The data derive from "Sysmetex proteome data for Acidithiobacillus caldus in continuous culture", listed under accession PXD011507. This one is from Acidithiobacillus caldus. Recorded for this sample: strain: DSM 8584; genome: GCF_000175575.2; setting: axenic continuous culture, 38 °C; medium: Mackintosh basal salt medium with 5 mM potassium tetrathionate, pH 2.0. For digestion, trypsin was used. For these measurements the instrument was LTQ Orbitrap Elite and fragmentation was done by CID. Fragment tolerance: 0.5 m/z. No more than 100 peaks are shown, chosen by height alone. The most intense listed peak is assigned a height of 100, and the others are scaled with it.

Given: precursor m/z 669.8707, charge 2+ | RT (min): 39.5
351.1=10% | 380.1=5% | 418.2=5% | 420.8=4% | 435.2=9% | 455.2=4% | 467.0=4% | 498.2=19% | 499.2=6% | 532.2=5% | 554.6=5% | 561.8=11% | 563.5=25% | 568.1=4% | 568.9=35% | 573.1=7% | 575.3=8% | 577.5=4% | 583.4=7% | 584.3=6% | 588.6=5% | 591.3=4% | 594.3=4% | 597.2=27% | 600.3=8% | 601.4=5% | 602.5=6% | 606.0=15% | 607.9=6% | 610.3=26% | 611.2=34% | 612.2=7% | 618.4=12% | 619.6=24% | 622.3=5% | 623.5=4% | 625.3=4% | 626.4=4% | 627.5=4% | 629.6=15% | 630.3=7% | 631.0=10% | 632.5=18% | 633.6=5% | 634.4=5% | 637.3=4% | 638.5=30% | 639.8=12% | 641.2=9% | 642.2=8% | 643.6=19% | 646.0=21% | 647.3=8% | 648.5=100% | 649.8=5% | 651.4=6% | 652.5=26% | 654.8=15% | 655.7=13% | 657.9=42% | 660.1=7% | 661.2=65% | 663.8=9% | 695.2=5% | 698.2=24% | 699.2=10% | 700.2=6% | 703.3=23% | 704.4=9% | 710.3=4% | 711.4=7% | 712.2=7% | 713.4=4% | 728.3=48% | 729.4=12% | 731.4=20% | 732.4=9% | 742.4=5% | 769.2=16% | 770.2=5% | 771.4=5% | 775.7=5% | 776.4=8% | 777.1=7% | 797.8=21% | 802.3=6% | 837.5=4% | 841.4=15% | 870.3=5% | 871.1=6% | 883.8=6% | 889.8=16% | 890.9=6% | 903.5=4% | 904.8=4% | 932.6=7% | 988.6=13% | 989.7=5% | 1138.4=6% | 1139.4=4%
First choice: (+43.01)-GIHFIPQRAEK
Posterior probability: 75%
Measured neutral mass: 1337.727 Da
Labelled peaks: 351.1 -> b3+; 498.2 -> b4+; 499.2 -> b4+ iso1; 563.5 -> y9++; 611.2 -> b5+; 612.2 -> b5+ iso1; 661.2 -> parent-H2O++; 710.3 -> y6-H2O+; 711.4 -> y6-NH3+; 728.3 -> y6+; 729.4 -> y6+ iso1; 841.4 -> y7+; 988.6 -> y8+; 989.7 -> y8+ iso1